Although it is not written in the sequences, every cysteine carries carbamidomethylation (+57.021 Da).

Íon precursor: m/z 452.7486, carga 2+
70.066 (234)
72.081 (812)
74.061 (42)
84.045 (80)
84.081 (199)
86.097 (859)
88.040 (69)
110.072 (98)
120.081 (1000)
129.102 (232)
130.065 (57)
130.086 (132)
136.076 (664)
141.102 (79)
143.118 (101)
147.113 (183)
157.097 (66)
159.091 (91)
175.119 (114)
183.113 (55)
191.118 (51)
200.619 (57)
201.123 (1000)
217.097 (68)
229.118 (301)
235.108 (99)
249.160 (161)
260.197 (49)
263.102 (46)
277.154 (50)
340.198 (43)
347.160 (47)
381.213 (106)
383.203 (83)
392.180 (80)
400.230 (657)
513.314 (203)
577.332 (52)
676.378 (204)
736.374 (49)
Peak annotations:
  175.119 y_1
  400.230 y_4
  200.619 y_4 2+
  513.314 y_5
  676.378 y_6
  229.118 b_2
  392.180 b_3
  383.203 y_4-NH3
  88.040 a_1
  201.123 a_2
  249.160 int IY-CO
  277.154 int IY
  70.066 imm(P)
  86.097 imm(L/I)
  136.076 imm(Y)
Possible sequences:
- DIYLPAGR - 0.98
Mods: none
Formula: C41H65N11O12
Share of listed intensity explained: 55%
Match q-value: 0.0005

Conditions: The sample comes from Dicentrarchus labrax. The sample: material: liver; time: 85 days of feeding. Proteins were subjected to digestion with trypsin. Measured on Q Exactive.